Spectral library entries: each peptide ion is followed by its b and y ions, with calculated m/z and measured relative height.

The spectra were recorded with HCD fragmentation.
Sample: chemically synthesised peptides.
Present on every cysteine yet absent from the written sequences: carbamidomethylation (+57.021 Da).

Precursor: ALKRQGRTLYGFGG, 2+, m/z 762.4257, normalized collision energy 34
133.06	33	y2
185.13	21	b2
280.13	55	y3
337.15	21	y4
405.76	35	b7(2+)
456.28	25	b8(2+)
469.32	54	b4
500.21	27	y5
512.82	30	b9(2+)
606.32	35	y11(2+)
622.86	19	b11(2+)
670.37	35	y12(2+)
724.91	28	b13(2+)
927.47	44	y9
1055.53	100	y10

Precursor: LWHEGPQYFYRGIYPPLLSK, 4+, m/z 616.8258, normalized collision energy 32
147.11	22	y1
234.14	19	y2
300.17	3	b2
312.15	3	b5(2+)
327.71	33	y6(2+)
347.23	16	y3
360.68	5	b6(2+)
424.71	8	b7(2+)
436.26	100	y11(3+)
460.31	4	y4
506.24	3	b8(2+)
557.37	42	y5
566.27	11	b4
614.67	4	y15(3+)
623.29	17	b5
653.88	22	y11(2+)
654.42	52	y6
722.38	12	y18(3+)
727.41	42	y12(2+)
767.86	12	b12(2+)
773.40	5	b19(3+)
784.40	7	y19(3+)
808.95	51	y13(2+)
817.48	15	y7
824.41	28	b13(2+)
848.40	14	b7
872.97	6	y14(2+)
905.94	22	b14(2+)
1014.53	6	y17(2+)

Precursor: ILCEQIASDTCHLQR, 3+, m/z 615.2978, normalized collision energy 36
175.12	30	y1
227.18	27	b2
277.16	3	y4(2+)
303.18	20	y2
357.18	6	y5(2+)
387.21	6	b3
407.70	9	y6(2+)
416.26	21	y3
465.22	10	y7(2+)
508.73	20	y8(2+)
544.25	29	y9(2+)
553.32	26	y4
600.79	12	y10(2+)
644.31	4	b5
713.35	20	y5
809.36	5	y13(2+)
814.40	43	y6
929.43	28	y7
1016.46	67	y8
1087.49	100	y9
1200.58	34	y10
1328.64	10	y11

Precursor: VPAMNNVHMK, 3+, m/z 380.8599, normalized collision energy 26
147.11	28	y1
197.13	12	b2
208.11	7	y3(2+)
257.64	5	y4(2+)
268.17	2	b3
278.15	45	y2
314.67	3	y5(2+)
371.69	14	y6(2+)
399.21	2	b4
415.21	83	y3
437.21	45	y7(2+)
472.73	61	y8(2+)
513.25	9	b5
514.28	23	y4
521.25	100	y9(2+)
627.29	24	b6
628.32	24	y5
726.36	4	b7
742.37	75	y6
873.41	62	y7
944.44	51	y8

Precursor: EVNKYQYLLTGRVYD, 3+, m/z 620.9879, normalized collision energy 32
134.04	6	y1
229.12	5	b2
297.11	5	y2
343.16	2	b3
355.68	2	y6(2+)
381.69	3	b6(2+)
412.22	2	y7(2+)
463.22	4	b7(2+)
471.26	2	b4
519.77	1	b8(2+)
552.28	2	y4
609.30	39	y5
634.32	5	b5
710.35	100	y6
733.39	4	b12(2+)
759.90	3	y12(2+)
762.38	17	b6
782.93	1	b13(2+)
816.92	5	y13(2+)
823.43	86	y7
925.44	20	b7
936.51	19	y8
1038.53	6	b8
1099.58	7	y9
1390.70	1	y11

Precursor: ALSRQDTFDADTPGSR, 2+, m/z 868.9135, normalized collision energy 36
175.12	17	y1
185.13	3	b2
416.23	27	y4
428.26	5	b4
517.27	100	y5
671.35	32	b6
703.34	38	y7
818.36	6	y8
833.40	4	y15(2+)
965.43	5	y9
1034.49	43	b9
1066.48	15	y10
1220.55	64	b11
1309.57	4	y12

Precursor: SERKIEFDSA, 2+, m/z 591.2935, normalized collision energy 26
177.09	18	y2
217.08	3	b2
292.11	6	y3
372.21	4	b6(2+)
373.18	3	b3
439.18	4	y4
445.74	23	b7(2+)
483.26	12	y8(2+)
501.28	5	b4
503.25	100	b8(2+)
546.77	45	b9(2+)
568.22	2	y5
614.36	16	b5
681.31	1	y6
743.40	25	b6
809.40	2	y7
890.47	19	b7
965.51	2	y8
1005.50	22	b8

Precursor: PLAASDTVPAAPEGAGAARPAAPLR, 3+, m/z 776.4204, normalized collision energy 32
175.12	7	y1
211.14	16	b2
282.18	19	b3
353.22	9	b4
385.26	1	y3
440.25	3	b5
554.32	7	y12(2+)
555.28	5	b6
624.38	3	y6
656.33	3	b7
667.37	8	y14(2+)
702.89	4	y15(2+)
738.41	5	y16(2+)
755.39	3	b8
786.93	100	y17(2+)
836.47	12	y18(2+)
886.99	15	y19(2+)
936.48	1	b21(2+)
944.51	7	y20(2+)
988.02	13	y21(2+)
1023.54	9	y22(2+)
1059.06	12	y23(2+)
1115.60	2	y24(2+)
1333.73	1	y14

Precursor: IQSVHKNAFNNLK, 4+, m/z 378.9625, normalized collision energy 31
147.11	100	y1
242.15	20	b2
260.20	37	y2
329.18	3	b3
362.53	8	y9(3+)
374.24	30	y3
404.23	4	b7(2+)
439.75	4	b8(2+)
467.25	5	y12(3+)
474.77	13	y8(2+)
488.28	62	y4
513.28	4	b9(2+)
543.30	53	y9(2+)
592.83	8	y10(2+)
635.35	31	y5
636.35	20	y11(2+)
706.39	20	y6
820.43	28	y7
948.53	8	y8